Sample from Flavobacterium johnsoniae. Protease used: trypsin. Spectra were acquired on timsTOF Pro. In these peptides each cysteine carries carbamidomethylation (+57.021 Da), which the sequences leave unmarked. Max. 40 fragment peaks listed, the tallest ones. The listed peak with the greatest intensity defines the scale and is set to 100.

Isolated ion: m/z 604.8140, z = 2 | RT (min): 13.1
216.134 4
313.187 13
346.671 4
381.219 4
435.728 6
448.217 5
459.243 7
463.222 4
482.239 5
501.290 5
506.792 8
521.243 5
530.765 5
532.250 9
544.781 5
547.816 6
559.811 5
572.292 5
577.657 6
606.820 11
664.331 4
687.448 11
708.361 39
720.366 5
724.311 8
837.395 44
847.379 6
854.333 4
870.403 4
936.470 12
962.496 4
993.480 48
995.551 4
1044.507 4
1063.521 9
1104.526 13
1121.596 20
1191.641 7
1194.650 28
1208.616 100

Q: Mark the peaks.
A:
  381.219 y3 +YAK
  708.361 y6 +PTE
  837.395 y7 +E
  936.470 y8 +V
  993.480 y9 +G
  1121.596 y10 +K
  216.134 b2 +SK
  1044.507 b10-H2O
  1208.616 prec

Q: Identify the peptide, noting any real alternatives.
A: SKGVEPTEYAK (prob. 99%)

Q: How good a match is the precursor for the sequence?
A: Against the calculated m/z of 604.8115, the error is +4.1 ppm.

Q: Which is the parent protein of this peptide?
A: DNA-binding transcriptional regulator, LysR family (SAMN05444388_10954, A0A1M5RXY0), residues 53 to 63 (shared; other genes: 1).

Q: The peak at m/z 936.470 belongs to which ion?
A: Ion y8 is the peak at m/z 936.470: the last 8 residues (VEPTEYAK), charge 1+.